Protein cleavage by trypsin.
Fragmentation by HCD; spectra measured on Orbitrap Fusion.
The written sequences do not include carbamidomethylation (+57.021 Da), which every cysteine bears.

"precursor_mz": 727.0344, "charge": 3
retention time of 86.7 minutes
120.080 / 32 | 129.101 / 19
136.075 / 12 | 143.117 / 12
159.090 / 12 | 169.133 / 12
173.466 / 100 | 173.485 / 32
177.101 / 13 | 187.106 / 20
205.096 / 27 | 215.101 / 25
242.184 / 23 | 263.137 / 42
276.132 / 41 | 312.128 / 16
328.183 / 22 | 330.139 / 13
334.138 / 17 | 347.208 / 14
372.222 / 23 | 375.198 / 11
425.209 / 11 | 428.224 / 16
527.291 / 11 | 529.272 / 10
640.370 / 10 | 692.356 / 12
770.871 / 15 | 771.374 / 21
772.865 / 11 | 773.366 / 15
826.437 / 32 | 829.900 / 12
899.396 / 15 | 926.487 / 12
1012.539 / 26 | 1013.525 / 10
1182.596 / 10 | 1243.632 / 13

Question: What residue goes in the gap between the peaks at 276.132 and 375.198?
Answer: Subtraction gives 99.066, which matches the residue mass of valine (V) (99.068).

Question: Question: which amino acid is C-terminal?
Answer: It is lysine (K).

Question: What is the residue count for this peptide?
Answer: 21 residues in total.

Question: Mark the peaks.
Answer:
120.08  F immonium
129.10  y1-H2O
159.09  W immonium
177.10  a2
205.10  b2
276.13  b3
347.21  a4
375.20  b4
428.22  y4
527.29  y5
640.37  y6
772.87  y15++
773.37  y15++ 13C
826.44  y8
1012.54  y10
1243.63  y13

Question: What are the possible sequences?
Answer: FGAVFLWDSGSSVGEIVGHSK, high

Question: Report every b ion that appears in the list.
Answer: b2, b3 and b4.

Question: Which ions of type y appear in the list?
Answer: y4, y5, y6, y8, y10, y13 and y15.

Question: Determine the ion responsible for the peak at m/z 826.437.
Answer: Ion y8 is the peak at m/z 826.437: the last 8 residues (GEIVGHSK), charge 1+.